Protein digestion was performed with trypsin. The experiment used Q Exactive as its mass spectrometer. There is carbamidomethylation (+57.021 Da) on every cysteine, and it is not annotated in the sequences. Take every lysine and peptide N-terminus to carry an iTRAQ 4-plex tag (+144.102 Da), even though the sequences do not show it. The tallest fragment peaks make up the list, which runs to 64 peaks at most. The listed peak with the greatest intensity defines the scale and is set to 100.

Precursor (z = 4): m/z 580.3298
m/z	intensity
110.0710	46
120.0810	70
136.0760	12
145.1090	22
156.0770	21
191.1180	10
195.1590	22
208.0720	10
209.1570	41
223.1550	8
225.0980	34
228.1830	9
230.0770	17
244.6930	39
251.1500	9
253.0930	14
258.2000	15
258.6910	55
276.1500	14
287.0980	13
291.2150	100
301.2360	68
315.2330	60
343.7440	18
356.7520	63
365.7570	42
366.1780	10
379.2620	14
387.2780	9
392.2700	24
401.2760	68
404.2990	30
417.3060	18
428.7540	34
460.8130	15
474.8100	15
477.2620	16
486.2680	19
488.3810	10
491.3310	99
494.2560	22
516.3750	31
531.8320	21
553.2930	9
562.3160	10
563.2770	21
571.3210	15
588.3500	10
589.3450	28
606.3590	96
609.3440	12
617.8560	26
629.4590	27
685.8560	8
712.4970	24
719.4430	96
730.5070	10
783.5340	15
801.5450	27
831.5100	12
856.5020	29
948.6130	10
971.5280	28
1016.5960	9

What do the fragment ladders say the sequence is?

The neutral mass is 2317.290 Da for the 4+ precursor at m/z 580.3298.

The y ions, taken from the C-terminus, build up from water plus a proton (19.018):
y1 291.2150: +272.1972 = K(+144.10)
y2 404.2990: +113.0840 = L/I
y3 491.3310: +87.0320 = S
y4 606.3590: +115.0280 = D
y5 719.4430: +113.0840 = L/I
y6 856.5020: +137.0590 = H
y7 971.5280: +115.0260 = perhaps D
Going from the last y ion to the whole peptide (MH+): 1346.77 = residues not identified by this step

b ladder, read from the N-terminal end, beginning with a proton (1.007):
b1 417.3060: +416.2987 = K(+144.10) with the terminal +144.10
b2 516.3750: +99.0690 = V
b3 629.4590: +113.0840 = L/I
b4 730.5070: +101.0480 = T
b5 801.5450: +71.0380 = A
b6 948.6130: +147.0680 = F

b 948.6130 plus y 971.5280 differs from the neutral mass plus two protons by 399.16 = residues not identified by this step

Sequence with mass gaps: KVLTAF[399.16][115.0260]HLDSLK. I and L are not distinguished.

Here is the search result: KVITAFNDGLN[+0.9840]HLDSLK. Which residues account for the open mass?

399.16 Da is NDGL, whose residues add up to 399.175.
115.0260 Da is N[+0.9840], whose residues add up to 115.027.
Peptide mass: 2317.301 Da (calculated).

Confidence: almost certain
Labelled peaks: 291.2150 = y1; 404.2990 = y2; 491.3310 = y3; 606.3590 = y4; 719.4430 = y5; 856.5020 = y6; 428.7540 = y6²⁺; 971.5280 = y7; 486.2680 = y7²⁺; 571.3210 = y9²⁺; 685.8560 = y11²⁺; 417.3060 = b1; 209.1570 = b1²⁺; 516.3750 = b2; 258.6910 = b2²⁺; 629.4590 = b3; 315.2330 = b3²⁺; 730.5070 = b4; 365.7570 = b4²⁺; 801.5450 = b5; 401.2760 = b5²⁺; 948.6130 = b6; 474.8100 = b6²⁺; 531.8320 = b7²⁺; 589.3450 = b8²⁺; 617.8560 = b9²⁺; 588.3500 = y4-H2O; 477.2620 = y7-H2O²⁺; 562.3160 = y9-H2O²⁺; 712.4970 = b4-H2O; 356.7520 = b4-H2O²⁺; 783.5340 = b5-H2O; 392.2700 = b5-H2O²⁺; 609.3440 = b9-NH3²⁺; 488.3810 = a2; 223.1550 = int. HL-CO; 225.0980 = int. N[+0.9840]H-CO; 230.0770 = int. ND; 251.1500 = int. HL; 253.0930 = int. N[+0.9840]H; 287.0980 = int. NDG; 366.1780 = int. LN[+0.9840]H; 110.0710 = imm(H); 120.0810 = imm(F); 145.1090 = whole tag